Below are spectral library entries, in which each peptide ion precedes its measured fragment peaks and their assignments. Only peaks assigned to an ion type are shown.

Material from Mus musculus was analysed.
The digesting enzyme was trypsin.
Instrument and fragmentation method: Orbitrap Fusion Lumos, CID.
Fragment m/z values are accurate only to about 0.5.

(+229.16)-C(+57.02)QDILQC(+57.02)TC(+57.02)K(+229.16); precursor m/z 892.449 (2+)
376.06 12 y1
390.19 7 b1
518.19 9 b2
536.24 17 y2
537.26 5 y2 M+1
616.22 6 b3-NH3
633.20 100 b3
634.20 48 b3 M+1
637.31 15 y3
746.40 23 b4
797.26 33 y4
798.23 18 y4 M+1
859.36 20 b5
925.35 26 y5
987.39 13 b6
1038.27 32 y6
1266.51 11 y8
ID confidence: 99%

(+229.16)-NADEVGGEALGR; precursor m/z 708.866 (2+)
330.07 11 y7²⁺
344.13 14 b1
345.07 9 y3
502.16 9 a3
528.18 15 y5-NH3 or y11-H2O²⁺
530.26 70 b3
659.20 36 y7 or b4
700.54 100 precursor-NH3²⁺
758.23 28 b5 or y8
887.23 34 y9
1002.31 44 y10
1003.39 13 y10 M+1
ID confidence: 98%

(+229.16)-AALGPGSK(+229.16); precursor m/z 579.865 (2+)
301.06 28 b1
344.17 17 a2
372.16 43 b2
373.11 5 b2 M+1
376.14 18 y1
457.33 11 a3
463.18 6 y2
485.18 66 b3
486.33 11 b3 M+1
514.24 5 a4
542.41 65 b4
571.05 56 precursor-H2O²⁺
617.30 61 y4
618.32 12 y4 M+1
674.35 100 y5
675.43 20 y5 M+1
696.28 4 b6
787.40 40 y6
788.44 7 y6 M+1
858.47 36 y7
859.51 4 y7 M+1
ID confidence: 99%